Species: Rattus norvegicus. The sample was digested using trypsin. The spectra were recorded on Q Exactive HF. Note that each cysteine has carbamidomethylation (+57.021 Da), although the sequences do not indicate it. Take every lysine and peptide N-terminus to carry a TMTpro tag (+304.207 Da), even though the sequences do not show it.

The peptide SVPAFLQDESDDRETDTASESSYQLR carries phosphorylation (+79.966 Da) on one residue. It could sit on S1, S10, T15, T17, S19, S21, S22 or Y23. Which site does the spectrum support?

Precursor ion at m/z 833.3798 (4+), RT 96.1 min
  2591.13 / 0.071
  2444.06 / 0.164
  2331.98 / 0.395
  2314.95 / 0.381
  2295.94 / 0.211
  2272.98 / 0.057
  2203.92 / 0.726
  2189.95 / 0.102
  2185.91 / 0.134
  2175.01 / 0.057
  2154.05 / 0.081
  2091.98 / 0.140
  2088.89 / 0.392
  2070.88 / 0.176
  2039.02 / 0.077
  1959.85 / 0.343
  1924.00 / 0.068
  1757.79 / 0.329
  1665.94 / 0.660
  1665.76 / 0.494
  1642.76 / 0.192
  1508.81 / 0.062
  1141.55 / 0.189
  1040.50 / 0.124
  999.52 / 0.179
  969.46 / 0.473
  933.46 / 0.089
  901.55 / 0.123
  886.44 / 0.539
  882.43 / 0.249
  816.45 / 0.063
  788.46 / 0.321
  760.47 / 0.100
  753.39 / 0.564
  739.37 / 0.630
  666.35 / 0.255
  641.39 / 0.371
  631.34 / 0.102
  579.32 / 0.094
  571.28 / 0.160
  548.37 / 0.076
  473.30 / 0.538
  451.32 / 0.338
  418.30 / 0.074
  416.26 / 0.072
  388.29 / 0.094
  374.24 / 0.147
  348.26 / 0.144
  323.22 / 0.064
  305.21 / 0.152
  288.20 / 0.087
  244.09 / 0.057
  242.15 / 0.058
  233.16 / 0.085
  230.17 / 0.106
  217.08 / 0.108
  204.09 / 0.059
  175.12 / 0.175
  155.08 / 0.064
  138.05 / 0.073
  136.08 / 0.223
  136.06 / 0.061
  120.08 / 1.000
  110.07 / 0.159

Ion evidence (b4 at 739.37, b5 at 886.44 and y19 at 2203.92) fits S1, not S10. The site that agrees with b4 at 739.37, b5 at 886.44 and y19 at 2203.92 is S1 and not T15. On the basis of b4 at 739.37, b5 at 886.44 and y19 at 2203.92, the site that fits is S1, not T17. The site of modification is S1; the peptide is S[Phospho]VPAFLQDESDDRETDTASESSYQLR.

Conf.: 0.99
Explained peaks: imm. F at 120.08; imm. Y at 136.08; y1 at 175.12; internal ES at 217.08; internal LQ at 242.15; internal QD at 244.09; y2 at 288.20; cleaved tag at 305.21; y3 at 416.26; b2-H3PO4 at 473.30; b2 at 571.28; y4 at 579.32; b4-H3PO4 at 641.39; y5 at 666.35; b4 at 739.37; y6 at 753.39; b5-H3PO4 at 788.46; y7 at 882.43; b5 at 886.44; b6-H3PO4 at 901.55; y8 at 969.46; b6 at 999.52; y9 at 1040.50; y10 at 1141.55; y14 at 1642.76; y15 at 1757.79; y17 at 1959.85; y18-H2O at 2070.88; y18 at 2088.89; b16-H3PO4 at 2091.98; y19-H2O at 2185.91; b16 at 2189.95; y19 at 2203.92; b17-H2O at 2272.98; y20-NH3 at 2314.95; y20 at 2331.98